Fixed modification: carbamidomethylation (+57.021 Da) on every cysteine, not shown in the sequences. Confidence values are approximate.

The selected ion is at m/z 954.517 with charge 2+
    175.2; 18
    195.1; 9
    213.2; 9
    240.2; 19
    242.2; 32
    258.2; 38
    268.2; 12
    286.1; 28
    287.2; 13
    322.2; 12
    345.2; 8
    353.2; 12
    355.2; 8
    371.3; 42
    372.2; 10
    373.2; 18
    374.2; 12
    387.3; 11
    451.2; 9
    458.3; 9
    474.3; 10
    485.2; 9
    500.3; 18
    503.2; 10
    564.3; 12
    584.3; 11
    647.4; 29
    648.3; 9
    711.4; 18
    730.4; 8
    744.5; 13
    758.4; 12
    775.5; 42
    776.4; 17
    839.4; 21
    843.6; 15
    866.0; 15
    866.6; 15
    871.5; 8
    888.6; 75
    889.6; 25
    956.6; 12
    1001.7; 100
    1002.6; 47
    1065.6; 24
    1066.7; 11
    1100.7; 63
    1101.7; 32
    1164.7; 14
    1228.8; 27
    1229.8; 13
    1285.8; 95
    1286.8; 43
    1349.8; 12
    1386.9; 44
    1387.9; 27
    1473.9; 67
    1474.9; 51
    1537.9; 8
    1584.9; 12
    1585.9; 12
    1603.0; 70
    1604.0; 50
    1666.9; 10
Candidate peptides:
1. IKESTGQVLLQFLEM[Oxidation]R (confidence 99%)
Mods: oxidation on M15
Cleavages seen: 13 of 15
Source protein: Small ribosomal subunit protein uS4c (rps4, P48270)
Neutral mass: 1907.019 Da
Order not shown by the fragments: I1-K2, G6-Q7
Explained peaks:
175.2	y1
322.2	y2
451.2	y3
564.3	y4
711.4	y5
839.4	y6
1065.6	y8
1164.7	y9
1349.8	y11
1537.9	y13
1666.9	y14
242.2	b2
371.3	b3
458.3	b4
744.5	b7
843.6	b8
956.6	b9
353.2	b3-H2O
372.2	b3+i
1066.7	y8+i

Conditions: The sample was taken from Chlamydomonas reinhardtii. Sample conditions: material: cells; genotype: expressing Venus-3xFLAG-tagged chloroplast protein; treatment: anti-FLAG affinity purification; medium: TP medium, air bubbling, 150 umol photons m-2 s-1 light; extract: FLAG pull-down eluate, in-gel tryptic digest. Proteins were digested with trypsin. Recorded on Orbitrap Fusion Lumos. Fragment masses are of low resolution, good to about 0.5 m/z.